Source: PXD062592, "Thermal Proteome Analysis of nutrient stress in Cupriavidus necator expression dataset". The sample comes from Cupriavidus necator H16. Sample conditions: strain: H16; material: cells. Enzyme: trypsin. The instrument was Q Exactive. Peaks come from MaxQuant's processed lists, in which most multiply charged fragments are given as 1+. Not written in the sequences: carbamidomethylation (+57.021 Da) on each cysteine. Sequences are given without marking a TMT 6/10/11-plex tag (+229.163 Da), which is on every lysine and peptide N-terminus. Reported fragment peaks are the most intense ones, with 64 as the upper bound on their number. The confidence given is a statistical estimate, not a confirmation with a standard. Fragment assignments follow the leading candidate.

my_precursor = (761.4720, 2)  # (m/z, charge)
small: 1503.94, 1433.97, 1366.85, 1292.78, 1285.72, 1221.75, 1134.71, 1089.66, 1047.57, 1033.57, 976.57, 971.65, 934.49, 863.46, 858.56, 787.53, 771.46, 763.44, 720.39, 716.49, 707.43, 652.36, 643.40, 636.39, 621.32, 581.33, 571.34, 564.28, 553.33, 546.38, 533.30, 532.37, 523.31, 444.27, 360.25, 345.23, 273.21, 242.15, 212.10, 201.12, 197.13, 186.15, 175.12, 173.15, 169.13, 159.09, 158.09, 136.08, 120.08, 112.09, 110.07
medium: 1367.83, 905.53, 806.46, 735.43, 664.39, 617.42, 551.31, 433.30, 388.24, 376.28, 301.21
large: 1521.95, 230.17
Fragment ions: y1+ at 376.28; y2+ at 433.30; y3+ at 546.38; y4+ at 617.42; y5+ at 716.49; y6+ at 787.53; y7+ at 858.56; y8+ at 971.65; y9+ at 1134.71; y10+ at 1221.75; b1+ at 301.21; b2+ at 388.24; b3+ at 551.31; b4+ at 664.39; b5+ at 735.43; b6+ at 806.46; b7+ at 905.53; b8+ at 976.57; b9+ at 1089.66; b3-H2O+ at 533.30; a1+ at 273.21; a2+ at 360.25; a3+ at 523.31; a4+ at 636.39; a5+ at 707.43; p+ at 1521.95; int. AAV at 242.15; imm. Y at 136.08; intact tag at 230.17
Candidates, best first:
* ASYLAAVALGK (firm)
PTMs: only the fixed ones
Molecular formula: C65[13C]8H122N14[15N]2O18
Calculated mass: 1520.9332 Da
Explained intensity: 73%
Backbone bonds with an ion: 10 of 10
Protein: Aconitate hydratase B (acnB, Q0K3Q9)
Organism: Cupriavidus necator